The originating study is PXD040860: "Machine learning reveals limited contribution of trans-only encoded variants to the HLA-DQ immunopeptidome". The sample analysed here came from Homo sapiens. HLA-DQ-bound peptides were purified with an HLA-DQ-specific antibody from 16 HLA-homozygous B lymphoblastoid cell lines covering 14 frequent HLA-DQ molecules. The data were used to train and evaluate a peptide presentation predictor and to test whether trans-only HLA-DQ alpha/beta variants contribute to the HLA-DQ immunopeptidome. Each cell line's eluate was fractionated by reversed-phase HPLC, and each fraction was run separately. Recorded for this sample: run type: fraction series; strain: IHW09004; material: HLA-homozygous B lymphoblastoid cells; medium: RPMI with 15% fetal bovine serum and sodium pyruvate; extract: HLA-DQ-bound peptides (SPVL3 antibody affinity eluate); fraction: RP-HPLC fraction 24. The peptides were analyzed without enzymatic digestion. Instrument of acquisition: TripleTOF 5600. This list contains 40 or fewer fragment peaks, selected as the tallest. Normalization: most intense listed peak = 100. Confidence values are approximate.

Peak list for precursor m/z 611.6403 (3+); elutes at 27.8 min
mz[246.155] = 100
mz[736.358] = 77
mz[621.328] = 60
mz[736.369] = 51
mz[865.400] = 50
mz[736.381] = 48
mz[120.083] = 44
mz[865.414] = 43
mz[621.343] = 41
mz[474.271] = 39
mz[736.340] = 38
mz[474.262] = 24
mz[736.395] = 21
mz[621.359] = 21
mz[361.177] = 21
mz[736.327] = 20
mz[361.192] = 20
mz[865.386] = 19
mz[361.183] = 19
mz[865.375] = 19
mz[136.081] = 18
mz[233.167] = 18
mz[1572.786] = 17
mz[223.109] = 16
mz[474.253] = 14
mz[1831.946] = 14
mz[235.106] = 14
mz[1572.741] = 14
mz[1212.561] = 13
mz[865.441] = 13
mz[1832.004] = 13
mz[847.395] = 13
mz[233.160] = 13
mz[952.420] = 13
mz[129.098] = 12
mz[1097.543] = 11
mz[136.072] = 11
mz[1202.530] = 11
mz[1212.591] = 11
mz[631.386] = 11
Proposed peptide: IFKELSSYEDFLDAR - very strong, 99%
Mods: none | Elemental formula: C84H125N19O27 | Calculated mass: 1831.8992 Da | Mass error: -0.1 ppm | Share of listed intensity explained: 46% | Bonds covered: 8 of 14 | Source protein: Leucyl-cystinyl aminopeptidase (LNPEP, Q9UIQ6) | Organism: Homo sapiens | Stretches of unproven order: I1-F2, K3-L5, S6-Y8, A14-R15
Peak identities:
120.083  imm. F
233.167  a2
246.155  y2
361.183  y3
474.271  y4
621.328  y5
631.386  b5
736.358  y6
847.395  y7-H2O
865.400  y7
1097.543  b9
1202.530  y10
1212.591  b10
1572.741  y13